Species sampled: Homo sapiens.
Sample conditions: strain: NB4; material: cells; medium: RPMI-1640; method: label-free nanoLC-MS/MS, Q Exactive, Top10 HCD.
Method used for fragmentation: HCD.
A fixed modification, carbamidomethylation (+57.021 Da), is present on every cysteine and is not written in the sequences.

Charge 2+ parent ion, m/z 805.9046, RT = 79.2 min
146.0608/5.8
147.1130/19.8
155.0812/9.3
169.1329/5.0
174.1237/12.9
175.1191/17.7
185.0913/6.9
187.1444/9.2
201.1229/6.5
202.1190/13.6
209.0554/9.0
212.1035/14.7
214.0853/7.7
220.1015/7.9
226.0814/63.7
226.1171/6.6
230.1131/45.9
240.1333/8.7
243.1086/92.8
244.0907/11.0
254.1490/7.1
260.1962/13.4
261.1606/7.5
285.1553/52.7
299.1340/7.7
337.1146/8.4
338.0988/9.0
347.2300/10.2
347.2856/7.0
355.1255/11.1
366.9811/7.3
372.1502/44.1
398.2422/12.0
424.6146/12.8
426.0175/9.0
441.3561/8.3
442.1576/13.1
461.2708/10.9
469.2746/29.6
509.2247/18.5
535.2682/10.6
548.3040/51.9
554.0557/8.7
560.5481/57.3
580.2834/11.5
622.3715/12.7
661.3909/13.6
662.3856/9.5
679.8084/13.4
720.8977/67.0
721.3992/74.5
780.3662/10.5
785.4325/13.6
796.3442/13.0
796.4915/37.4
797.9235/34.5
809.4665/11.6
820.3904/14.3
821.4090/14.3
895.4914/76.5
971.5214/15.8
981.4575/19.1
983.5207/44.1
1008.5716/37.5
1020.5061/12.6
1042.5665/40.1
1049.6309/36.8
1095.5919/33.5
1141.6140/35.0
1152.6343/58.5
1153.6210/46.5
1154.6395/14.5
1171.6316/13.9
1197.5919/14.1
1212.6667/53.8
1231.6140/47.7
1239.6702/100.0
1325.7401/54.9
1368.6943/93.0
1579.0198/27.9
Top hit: NQESGSLSFLSNSLK
Reliability: 0.99
Molecular formula: C68H111N19O26
Error: -0.1 ppm
Bond coverage: 12 of 14
Source protein: Chondroitin sulfate synthase 1 (CHSY1, Q86X52)
Protein positions: 498-512
Taxon: Homo sapiens
Stretches of unproven order: N1-Q2, S8-F9
Ion assignments:
1239.6702	y(12)
1368.6943	y(13)
243.1086	b(2)
895.4914	y(8)
226.0814	b(2)-NH3
1152.6343	y(11)
548.3040	y(5)
372.1502	b(3)
1008.5716	y(9)
1095.5919	y(10)
147.1130	y(1)
661.3909	y(6)
260.1962	y(2)
442.1576	b(4)-NH3
355.1255	b(3)-NH3
461.2708	y(4)
347.2300	y(3)